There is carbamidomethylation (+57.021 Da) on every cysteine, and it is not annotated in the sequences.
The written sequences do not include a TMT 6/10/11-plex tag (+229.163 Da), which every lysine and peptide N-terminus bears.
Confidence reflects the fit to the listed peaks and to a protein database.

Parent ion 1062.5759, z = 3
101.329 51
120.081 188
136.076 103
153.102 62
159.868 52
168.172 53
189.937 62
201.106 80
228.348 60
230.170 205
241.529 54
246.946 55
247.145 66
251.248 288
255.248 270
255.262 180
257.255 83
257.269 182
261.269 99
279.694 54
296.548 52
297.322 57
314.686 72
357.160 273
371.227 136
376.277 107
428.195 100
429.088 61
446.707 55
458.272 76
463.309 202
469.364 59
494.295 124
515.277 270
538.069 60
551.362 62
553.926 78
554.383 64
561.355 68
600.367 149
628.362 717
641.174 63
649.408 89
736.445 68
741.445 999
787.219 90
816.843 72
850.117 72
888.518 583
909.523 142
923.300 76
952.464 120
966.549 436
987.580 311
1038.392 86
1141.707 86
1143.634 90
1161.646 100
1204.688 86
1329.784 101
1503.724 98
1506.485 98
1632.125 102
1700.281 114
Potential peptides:
#1 GGGNIIFVSSVAGYQPMQALGPYSVSK (probable)
PTMs: only the fixed ones
Precursor error: +2.0 ppm
Intensity explained: 56%
Bonds covered: 11 of 26
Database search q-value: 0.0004
Measured neutral mass: 3184.706 Da
Order not shown by the fragments: G1-N4, V11-L20, P22-Y23, S24-V25
Fragment matches:
Imm-F: 120.081
Imm-Y: 136.076
cleaved tag: 230.170
internal FV: 247.145
internal QPM: 357.160
y1: 376.277
internal PMQA: 428.195
y2: 463.309
b4: 515.277
a5: 600.367
b5: 628.362
y4: 649.408
b6: 741.445
b7: 888.518
y6: 909.523
y7: 966.549
b8: 987.580
b10-18: 1143.634
b10: 1161.646

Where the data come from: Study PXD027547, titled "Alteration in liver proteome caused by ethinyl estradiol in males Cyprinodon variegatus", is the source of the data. Species sampled: Cyprinodon variegatus. Recorded for this sample: run type: fraction series; material: liver; sex: male; TMT mix: 5 ethinyl estradiol 100 ng/L pools and 5 solvent control (DMSO) pools; time: 7 days exposure. The sample was digested using trypsin. The measurements were made on LTQ Orbitrap Elite.